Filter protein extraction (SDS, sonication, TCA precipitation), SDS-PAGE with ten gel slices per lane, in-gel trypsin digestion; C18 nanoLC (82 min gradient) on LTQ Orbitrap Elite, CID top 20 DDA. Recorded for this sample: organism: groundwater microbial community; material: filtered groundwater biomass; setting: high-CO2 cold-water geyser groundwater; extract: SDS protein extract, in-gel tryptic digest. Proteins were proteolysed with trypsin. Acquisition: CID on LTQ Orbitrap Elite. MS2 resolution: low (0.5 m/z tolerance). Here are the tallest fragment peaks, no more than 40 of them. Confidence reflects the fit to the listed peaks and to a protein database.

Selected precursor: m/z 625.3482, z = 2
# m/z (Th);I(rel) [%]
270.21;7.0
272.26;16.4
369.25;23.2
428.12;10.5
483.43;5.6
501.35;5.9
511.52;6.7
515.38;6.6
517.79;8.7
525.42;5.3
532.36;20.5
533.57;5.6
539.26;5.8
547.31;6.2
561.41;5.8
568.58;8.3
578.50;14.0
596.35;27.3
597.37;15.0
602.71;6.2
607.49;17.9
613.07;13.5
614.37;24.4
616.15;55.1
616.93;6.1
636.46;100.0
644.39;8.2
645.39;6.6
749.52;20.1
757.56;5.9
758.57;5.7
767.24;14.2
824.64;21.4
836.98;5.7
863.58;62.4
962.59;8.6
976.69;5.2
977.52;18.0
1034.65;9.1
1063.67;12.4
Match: SVTVNIPAVAAHA 99%
Elemental formula: C55H92N16O17 | Intensity explained: 59% | Order taken from the database: S1-V2, A8-A13
What each peak is:
  636.46 y7
  863.58 y9
  616.15 p-H2O²⁺
  596.35 b6-H2O
  614.37 b6
  369.25 y4 or b4-H2O
  532.36 y11²⁺
  749.52 y8
  1063.67 y11
  962.59 y10
  501.35 b5
  539.26 y6
  483.43 b5-H2O